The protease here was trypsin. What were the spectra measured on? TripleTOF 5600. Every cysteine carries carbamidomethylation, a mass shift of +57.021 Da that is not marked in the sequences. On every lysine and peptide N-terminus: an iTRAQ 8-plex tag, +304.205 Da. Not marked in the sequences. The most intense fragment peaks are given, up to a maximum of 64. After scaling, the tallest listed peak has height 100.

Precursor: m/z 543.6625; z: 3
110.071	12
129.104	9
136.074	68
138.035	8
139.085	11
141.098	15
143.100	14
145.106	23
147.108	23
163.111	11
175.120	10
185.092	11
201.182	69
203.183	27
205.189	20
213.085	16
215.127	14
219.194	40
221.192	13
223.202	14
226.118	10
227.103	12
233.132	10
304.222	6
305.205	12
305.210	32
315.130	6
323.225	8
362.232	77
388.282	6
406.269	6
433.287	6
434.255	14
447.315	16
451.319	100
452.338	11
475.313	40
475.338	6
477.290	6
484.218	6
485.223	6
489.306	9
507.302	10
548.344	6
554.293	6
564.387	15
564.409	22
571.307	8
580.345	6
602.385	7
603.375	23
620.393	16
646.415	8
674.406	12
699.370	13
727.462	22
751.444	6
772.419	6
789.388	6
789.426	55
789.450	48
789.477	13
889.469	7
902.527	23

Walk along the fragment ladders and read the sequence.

The 3+ precursor ion, m/z 543.6625, has neutral mass 1627.966 Da.

y ions in order from the C-terminus, measured from water plus a proton (19.018):
y1 451.319: +432.301 = K(+304.21)
y2 564.409: +113.090 = L/I
y3 727.462: +163.053 = Y
The gap from the last y ion to the whole peptide (MH+) is 901.51, which corresponds to an unread stretch

From a start of one proton (1.007), the b ions read from the N-terminal end:
b1 362.232: +361.225 = G with the terminal +304.21
b2 475.313: +113.081 = L/I
b3 603.375: +128.062 = Q
b4 674.406: +71.031 = A
b5 789.450: +115.044 = D
b6 902.527: +113.077 = L/I
Interval from the last b ion to the full peptide (MH+ less H2O): 708.44 = an unread stretch

The sequence assigned to this spectrum is GLQADIYIK, and its computed mass is 1627.976 Da. The steps do not tell L from I, so the letters chosen there are not shown by the ladders.

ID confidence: very strong
Annotated peaks:
451.319,y1 +K
564.409,y2 +I
727.462,y3 +Y
362.232,b1 +G
475.313,b2 +L
603.375,b3 +Q
674.406,b4 +A
789.450,b5 +D
902.527,b6 +I
772.419,b5-NH3
447.315,a2
646.415,a4
315.130,int QAD
136.074,imm. Y
305.210,cleaved tag